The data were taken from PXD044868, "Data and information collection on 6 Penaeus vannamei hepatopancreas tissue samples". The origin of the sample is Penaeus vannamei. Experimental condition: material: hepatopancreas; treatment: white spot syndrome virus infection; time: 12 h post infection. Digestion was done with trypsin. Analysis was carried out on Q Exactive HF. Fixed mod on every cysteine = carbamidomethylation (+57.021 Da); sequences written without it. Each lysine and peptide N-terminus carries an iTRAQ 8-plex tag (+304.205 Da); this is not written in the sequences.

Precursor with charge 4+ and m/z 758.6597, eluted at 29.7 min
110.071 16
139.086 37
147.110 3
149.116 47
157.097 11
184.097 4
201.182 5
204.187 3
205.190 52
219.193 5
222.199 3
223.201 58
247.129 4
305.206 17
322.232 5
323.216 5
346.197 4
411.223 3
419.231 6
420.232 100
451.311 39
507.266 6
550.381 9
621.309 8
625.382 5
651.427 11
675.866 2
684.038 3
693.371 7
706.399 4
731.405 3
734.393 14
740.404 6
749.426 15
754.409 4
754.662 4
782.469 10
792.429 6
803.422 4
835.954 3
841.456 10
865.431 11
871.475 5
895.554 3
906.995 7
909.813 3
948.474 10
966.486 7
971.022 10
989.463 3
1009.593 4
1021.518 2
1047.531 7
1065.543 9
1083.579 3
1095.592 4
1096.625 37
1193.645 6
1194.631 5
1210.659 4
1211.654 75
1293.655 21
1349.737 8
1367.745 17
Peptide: GTLRPLPGETQESAAQHLTN[+0.9840]SSK [90%]
Calculated mass: 3030.6196 Da
Precursor error: -3.2 ppm
Share of listed intensity explained: 15%
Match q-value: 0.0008
Source protein: Talin-1 (C7M84_017128, A0A423SL60)
Organism: Penaeus vannamei
Fragment annotation:
110.071 16 imm. H
139.086 37 ?
147.110 3 ?
149.116 47 ?
157.097 11 ?
184.097 4 ?
201.182 5 ?
204.187 3 ?
205.190 52 ?
219.193 5 ?
222.199 3 ?
223.201 58 ?
247.129 4 ?
305.206 17 ?
322.232 5 ?
323.216 5 ?
346.197 4 ?
411.223 3 ?
419.231 6 ?
420.232 100 ?
451.311 39 y1
507.266 6 ?
550.381 9 ?
621.309 8 ?
625.382 5 y3
651.427 11 ?
675.866 2 ?
684.038 3 ?
693.371 7 b17^3+
706.399 4 ?
731.405 3 ?
734.393 14 ?
740.404 6 y4
749.426 15 ?
754.409 4 p-17^4+
754.662 4 p-17^4+ iso1
782.469 10 ?
792.429 6 b12^2+
803.422 4 ?
835.954 3 b13^2+
841.456 10 y5
865.431 11 ?
871.475 5 b14^2+
895.554 3 ?
906.995 7 b15^2+
909.813 3 ?
948.474 10 ?
966.486 7 ?
971.022 10 b16^2+
989.463 3 ?
1009.593 4 ?
1021.518 2 ?
1047.531 7 ?
1065.543 9 ?
1083.579 3 ?
1095.592 4 ?
1096.625 37 ?
1193.645 6 ?
1194.631 5 ?
1210.659 4 ?
1211.654 75 ?
1293.655 21 ?
1349.737 8 ?
1367.745 17 ?